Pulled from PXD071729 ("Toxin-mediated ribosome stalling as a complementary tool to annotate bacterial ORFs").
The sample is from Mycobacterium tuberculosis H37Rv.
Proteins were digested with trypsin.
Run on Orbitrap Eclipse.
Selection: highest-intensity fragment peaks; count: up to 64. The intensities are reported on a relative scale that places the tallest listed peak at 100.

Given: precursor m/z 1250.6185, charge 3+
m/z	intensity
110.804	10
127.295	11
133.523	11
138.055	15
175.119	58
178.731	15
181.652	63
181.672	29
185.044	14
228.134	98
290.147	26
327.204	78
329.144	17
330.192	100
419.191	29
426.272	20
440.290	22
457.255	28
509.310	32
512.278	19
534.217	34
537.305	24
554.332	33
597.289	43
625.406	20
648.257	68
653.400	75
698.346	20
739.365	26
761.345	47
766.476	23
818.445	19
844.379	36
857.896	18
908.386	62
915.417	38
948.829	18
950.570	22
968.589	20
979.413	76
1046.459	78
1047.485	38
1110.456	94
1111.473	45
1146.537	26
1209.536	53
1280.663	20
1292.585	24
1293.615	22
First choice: VQVLGGVLTTPELAADAAATAQTSQFVMAM(ox)INDEDR
Probability correct: 0.90
Competing matches: -
Elemental formula: C159H261N43O57S2
Monoisotopic mass: 3748.8288 Da
Error: +1.3 ppm
Matched intensity: 65%
Cleavages seen: 17 of 35
Protein: Possible dioxygenase (Rv3161c, O53311)
Protein positions: 300-335
Observed mass: 3748.834 Da
Stretches of unproven order: V1-Q2, P11-F26
Peak assignments: 175.119 (y1); 228.134 (b2); 290.147 (y2); 327.204 (b3); 329.144 (AADA internal); 419.191 (y3); 440.290 (b4); 534.217 (y4); 537.305 (b6-NH3); 554.332 (b6); 597.289 (PELAAD internal); 625.406 (a7); 648.257 (y5); 653.400 (b7); 761.345 (y6); 766.476 (b8); 844.379 (y7-CH4SO); 908.386 (y7); 915.417 (y8-CH4SO); 950.570 (b10-H2O); 968.589 (b10); 979.413 (y8); 1046.459 (y9-CH4SO); 1110.456 (y9); 1209.536 (y10)